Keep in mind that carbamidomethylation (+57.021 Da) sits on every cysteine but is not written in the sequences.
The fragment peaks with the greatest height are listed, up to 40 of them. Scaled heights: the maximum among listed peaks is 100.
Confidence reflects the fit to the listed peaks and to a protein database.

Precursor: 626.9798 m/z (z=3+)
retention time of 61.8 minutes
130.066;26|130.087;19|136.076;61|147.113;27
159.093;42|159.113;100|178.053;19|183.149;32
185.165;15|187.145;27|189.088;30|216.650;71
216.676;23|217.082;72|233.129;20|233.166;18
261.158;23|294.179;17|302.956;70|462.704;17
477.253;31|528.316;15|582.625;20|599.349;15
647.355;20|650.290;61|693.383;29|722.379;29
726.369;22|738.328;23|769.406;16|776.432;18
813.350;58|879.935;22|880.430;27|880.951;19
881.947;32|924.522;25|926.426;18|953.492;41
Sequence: (pyro)-QGSHSVAYLPYTASSLSK
Probability correct: 0.90
PTMs: cyclisation to pyroglutamate on the N-terminus
Formula: C84H127N21O28
Calculated monoisotopic mass: 1877.9159 Da
Bonds covered: 5 of 17
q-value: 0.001
Order not shown by the fragments: Q1-A7, P10-Y11, T12-S17
Assigned peaks:
- 147.11: y1
- 693.38: y7
- 953.49: y9
- 477.25: y9^2+
- 650.29: b7
- 813.35: b8
- 926.43: b9
- 130.09: y1-17
- 136.08: imm Y

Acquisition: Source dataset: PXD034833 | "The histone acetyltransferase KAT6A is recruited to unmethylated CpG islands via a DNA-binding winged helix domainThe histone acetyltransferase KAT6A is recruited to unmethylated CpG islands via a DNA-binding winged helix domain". This sample is of Homo sapiens origin. Affinity purification–mass spectrometry to identify interaction partners of the histone acetyltransferase KAT6A. FLAG-HA-tagged wild-type KAT6A, a winged helix WH1 KQ-AA DNA-binding mutant and a FLAG-HA-GFP control were stably expressed in HEK293 cells and immunoprecipitated, in biological triplicates. Sample details: strain: HEK293; material: cells; extract: FLAG immunoprecipitation. The protease here was trypsin. Instrument used: Q Exactive HF. Fragmentation used: HCD.